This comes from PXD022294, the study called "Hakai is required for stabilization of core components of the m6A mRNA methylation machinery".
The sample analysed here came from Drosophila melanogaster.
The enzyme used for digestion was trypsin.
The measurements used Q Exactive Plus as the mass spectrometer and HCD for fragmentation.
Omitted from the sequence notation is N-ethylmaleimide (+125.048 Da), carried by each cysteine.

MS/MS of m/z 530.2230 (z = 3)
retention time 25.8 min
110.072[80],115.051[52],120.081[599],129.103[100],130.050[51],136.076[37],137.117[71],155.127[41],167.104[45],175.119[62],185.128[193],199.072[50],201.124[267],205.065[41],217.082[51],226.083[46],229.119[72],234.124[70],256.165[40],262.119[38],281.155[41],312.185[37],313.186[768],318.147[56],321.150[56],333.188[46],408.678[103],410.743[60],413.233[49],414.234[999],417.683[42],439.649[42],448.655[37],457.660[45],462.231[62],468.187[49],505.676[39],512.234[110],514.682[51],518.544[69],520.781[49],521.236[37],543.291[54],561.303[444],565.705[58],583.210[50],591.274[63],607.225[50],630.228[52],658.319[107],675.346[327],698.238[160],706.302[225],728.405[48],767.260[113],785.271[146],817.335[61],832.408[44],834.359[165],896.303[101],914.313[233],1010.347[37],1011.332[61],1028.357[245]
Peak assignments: 185.128: y1, 256.165: y2, 313.186: y3, 414.234: y4, 561.303: y5, 281.155: y5^2, 675.346: y6, 115.051: b2, 468.187: b5, 583.210: b6, 698.238: b7, 785.271: b8, 914.313: b9, 457.660: b9^2, 1028.357: b10, 514.682: b10^2, 543.291: y5-H2O, 658.319: y6-NH3, 767.260: b8-H2O, 896.303: b9-H2O, 448.655: b9-H2O^2, 1010.347: b10-H2O, 1011.332: b10-NH3, 505.676: b10-H2O^2, 630.228: b12-NH3^2, 199.072: int(DT-H2O), 217.082: int(DT), 234.124: int(NF-CO), 262.119: int(NF), 110.072: imm. H, 120.081: imm. F
Ranking:
1. GGDTHDDSENFTGAR[Label:13C(6)15N(4)], 99%
Modified residues: a heavy SILAC label on R15 | Elemental formula: C56[13C]6H91N17[15N]4O28 | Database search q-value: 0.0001 | Protein: ATP-dependent RNA helicase DDX47 (pths, Q9VIF6) | Location: 464-478 | Organism: Drosophila melanogaster